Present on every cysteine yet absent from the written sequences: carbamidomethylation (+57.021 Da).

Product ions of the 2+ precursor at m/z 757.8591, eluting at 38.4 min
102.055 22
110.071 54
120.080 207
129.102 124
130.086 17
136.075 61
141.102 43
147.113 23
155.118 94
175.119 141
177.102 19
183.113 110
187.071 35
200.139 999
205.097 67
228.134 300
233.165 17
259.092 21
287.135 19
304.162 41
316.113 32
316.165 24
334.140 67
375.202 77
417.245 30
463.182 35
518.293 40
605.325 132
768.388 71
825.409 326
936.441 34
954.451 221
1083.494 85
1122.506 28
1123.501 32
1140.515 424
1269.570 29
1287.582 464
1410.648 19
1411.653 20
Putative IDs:
1. NIFGEEGYSTIER, 99%
Mods: none | Calculated mass: 1513.7049 Da | Precursor error: -0.8 ppm | Intensity explained: 88% | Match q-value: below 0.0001 | Order taken from the database: N1-I2
Marked peaks:
mz,ion
200.139,a2
1287.582,y11
1140.515,y10
825.409,y7
228.134,b2
954.451,y8
120.080,imm F
175.119,y1
605.325,y5
1083.494,y9
375.202,b3
768.388,y6
334.140,int. FGE
205.097,int. FG
136.075,imm Y
304.162,y2
518.293,y4
463.182,int. FGEE
187.071,int. GE
936.441,y8-H2O
1123.501,y10-H2O M+1
316.113,int. GEE
417.245,y3
1269.570,y11-H2O
1122.506,y10-H2O
102.055,imm E
259.092,int. EE
287.135,y2-NH3
177.102,int. FG-CO

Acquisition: The specimen is from Prevotella intermedia ATCC 25611 = DSM 20706. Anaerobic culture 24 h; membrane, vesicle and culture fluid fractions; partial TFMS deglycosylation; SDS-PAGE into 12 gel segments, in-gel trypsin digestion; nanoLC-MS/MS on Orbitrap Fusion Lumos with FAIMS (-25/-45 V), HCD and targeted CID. Digest: trypsin. Instrument: Orbitrap Fusion Lumos.